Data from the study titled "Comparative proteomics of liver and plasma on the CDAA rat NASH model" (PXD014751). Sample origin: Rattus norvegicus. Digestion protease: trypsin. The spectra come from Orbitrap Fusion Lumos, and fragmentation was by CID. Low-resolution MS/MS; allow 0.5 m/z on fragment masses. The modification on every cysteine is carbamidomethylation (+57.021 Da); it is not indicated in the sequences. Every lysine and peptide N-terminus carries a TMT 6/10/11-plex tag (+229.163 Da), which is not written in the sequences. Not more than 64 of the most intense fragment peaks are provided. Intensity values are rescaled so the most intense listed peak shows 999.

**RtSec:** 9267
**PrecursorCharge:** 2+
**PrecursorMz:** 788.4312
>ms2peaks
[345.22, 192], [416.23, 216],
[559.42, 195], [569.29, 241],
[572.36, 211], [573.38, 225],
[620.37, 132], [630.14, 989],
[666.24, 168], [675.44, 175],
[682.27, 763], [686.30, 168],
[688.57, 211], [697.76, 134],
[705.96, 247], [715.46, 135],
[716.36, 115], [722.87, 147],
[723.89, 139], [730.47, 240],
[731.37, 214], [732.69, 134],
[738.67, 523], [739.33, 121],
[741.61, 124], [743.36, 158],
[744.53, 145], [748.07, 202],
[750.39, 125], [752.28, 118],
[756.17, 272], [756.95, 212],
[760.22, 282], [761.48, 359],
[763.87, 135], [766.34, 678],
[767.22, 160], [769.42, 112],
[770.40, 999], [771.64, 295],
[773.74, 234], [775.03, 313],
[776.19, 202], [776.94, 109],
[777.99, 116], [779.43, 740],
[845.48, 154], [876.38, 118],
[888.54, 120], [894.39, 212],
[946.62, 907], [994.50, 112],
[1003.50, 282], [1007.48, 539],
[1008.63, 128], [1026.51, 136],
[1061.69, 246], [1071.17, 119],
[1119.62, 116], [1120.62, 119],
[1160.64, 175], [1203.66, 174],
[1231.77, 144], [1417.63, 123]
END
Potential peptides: {"DAVDTYIPVPTR": 0.99}
Calculated mass: 1574.8507 Da | Precursor error: -1.8 ppm | Matched intensity: 37% | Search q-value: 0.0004
Peak annotations:
- 345.22: b1
- 416.23: b2
- 569.29: y5
- 630.14: b4
- 682.27: y6
- 731.37: b5
- 779.43: precursor-H2O++
- 845.48: y7
- 876.38: b6-H2O
- 894.39: b6
- 946.62: y8
- 1007.48: b7
- 1008.63: b7 isotope
- 1160.64: y10
- 1203.66: b9
- 1231.77: y11